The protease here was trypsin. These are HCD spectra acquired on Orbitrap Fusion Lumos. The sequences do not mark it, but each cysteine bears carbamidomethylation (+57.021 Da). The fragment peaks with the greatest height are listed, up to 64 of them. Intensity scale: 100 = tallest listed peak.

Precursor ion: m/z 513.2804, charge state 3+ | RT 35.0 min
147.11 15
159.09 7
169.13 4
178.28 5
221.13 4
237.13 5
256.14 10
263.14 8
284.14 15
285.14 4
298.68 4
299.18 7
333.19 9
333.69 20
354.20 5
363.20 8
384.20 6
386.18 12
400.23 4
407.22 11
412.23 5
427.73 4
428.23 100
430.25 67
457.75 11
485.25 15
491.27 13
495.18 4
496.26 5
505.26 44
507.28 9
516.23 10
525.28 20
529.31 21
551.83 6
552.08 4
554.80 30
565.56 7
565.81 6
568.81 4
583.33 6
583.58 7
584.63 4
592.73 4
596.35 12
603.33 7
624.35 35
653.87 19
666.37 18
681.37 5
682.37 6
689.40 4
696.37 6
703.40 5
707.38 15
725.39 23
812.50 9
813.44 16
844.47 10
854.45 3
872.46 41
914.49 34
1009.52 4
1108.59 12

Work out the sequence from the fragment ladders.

The neutral mass calculated from the precursor m/z 513.2804 and charge 3+ is 1536.819 Da.

y series, C-terminal residue first, counted from water plus a proton (19.018):
y1 147.11: +128.09 = K
y2 333.19: +186.08 = W
y3 430.25: +97.06 = P
y4 529.31: +99.06 = V
y5 666.37: +137.06 = H
y6 813.44: +147.07 = F
y7 914.49: +101.05 = T
From the last y ion to the whole peptide (MH+): 623.34 = residues left unassigned

Starting from a proton (1.007), the b series reads from the N-terminus:
b? 299.18: +298.17 = residues left unassigned
b? 428.23: +129.05 = E
b? 525.28: +97.05 = P
b? 624.35: +99.07 = V
b? 725.39: +101.04 = T
b? 872.46: +147.07 = F
b? 1009.52: +137.06 = H
b? 1108.59: +99.07 = V
MH+ less water exceeds the last b ion by 411.23, corresponding to residues left unassigned

These steps get as far as [gap 298.17]EPVTFHVPWK, leaving the gaps open.

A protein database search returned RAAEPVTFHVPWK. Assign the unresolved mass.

298.17: RAA, 298.175 by calculation
The peptide's calculated mass is 1536.820 Da.

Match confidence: almost certain, 99%
Explained peaks:
m/z 428.23: b4
m/z 430.25: y3
m/z 505.26: b9^2+
m/z 872.46: b8
m/z 624.35: b6
m/z 914.49: y7
m/z 554.80: b10^2+
m/z 725.39: b7
m/z 529.31: y4
m/z 525.28: b5
m/z 333.69: y5^2+
m/z 666.37: y5
m/z 813.44: y6
m/z 485.25: internal VTFH
m/z 707.38: b7-H2O
m/z 284.14: internal PW
m/z 147.11: y1
m/z 1108.59: b10
m/z 596.35: a6
m/z 386.18: internal TFH
m/z 407.22: y6^2+
m/z 457.75: y7^2+
m/z 844.47: a8
m/z 256.14: internal PW-CO
m/z 507.28: y8^2+
m/z 333.19: y2
m/z 363.20: b7^2+
m/z 263.14: b5^2+
m/z 299.18: b3
m/z 603.33: b11^2+
m/z 159.09: Imm-W
m/z 696.37: b12^2+
m/z 384.20: internal FHV
m/z 682.37: y12-H2O^2+
m/z 681.37: internal PVTFHV
m/z 496.26: b9-H2O^2+
m/z 412.23: y3-H2O
m/z 354.20: b7-H2O^2+
m/z 237.13: internal HV
m/z 400.23: a4
m/z 1009.52: b9
m/z 285.14: internal FH
m/z 427.73: b8-H2O^2+
m/z 854.45: b8-H2O